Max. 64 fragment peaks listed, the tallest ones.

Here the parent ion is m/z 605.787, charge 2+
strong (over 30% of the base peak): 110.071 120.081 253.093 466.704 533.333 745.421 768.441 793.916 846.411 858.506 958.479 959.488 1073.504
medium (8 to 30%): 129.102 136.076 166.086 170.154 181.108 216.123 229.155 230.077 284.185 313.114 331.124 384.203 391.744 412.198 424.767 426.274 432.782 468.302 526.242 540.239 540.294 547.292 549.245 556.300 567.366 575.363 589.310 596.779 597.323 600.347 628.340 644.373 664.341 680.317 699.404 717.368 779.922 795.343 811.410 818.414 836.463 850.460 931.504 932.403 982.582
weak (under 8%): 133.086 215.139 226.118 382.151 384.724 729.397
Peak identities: y5 at 664.34 | y6 +F at 811.41 | y7 +F at 958.48 | y8 +D at 1073.50 | b2 +HD at 253.09 | b7 at 932.40 | b7^2+ at 466.70 | b8^2+ +F at 540.24 | b3-H2O at 382.15 | precursor-H2O^2+ at 596.78 | immonium H at 110.07 | immonium F at 120.08 | y7 iso1 at 959.49
ID: HDFFRNDFL (99%)
Modifications: none; Molecular formula: C57H75N15O15; Monoisotopic mass: 1209.5567 Da; Bond coverage: 6 of 8; From protein: Protein-associating with the carboxyl-terminal domain of ezrin (SCYL3, Q8IZE3)

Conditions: The sample is from Homo sapiens. Recorded for this sample: extract: HLA-I bound peptides (immunoprecipitation). The spectra come from peptides that were not subjected to protease digestion. Acquired on Orbitrap Fusion Lumos with HCD.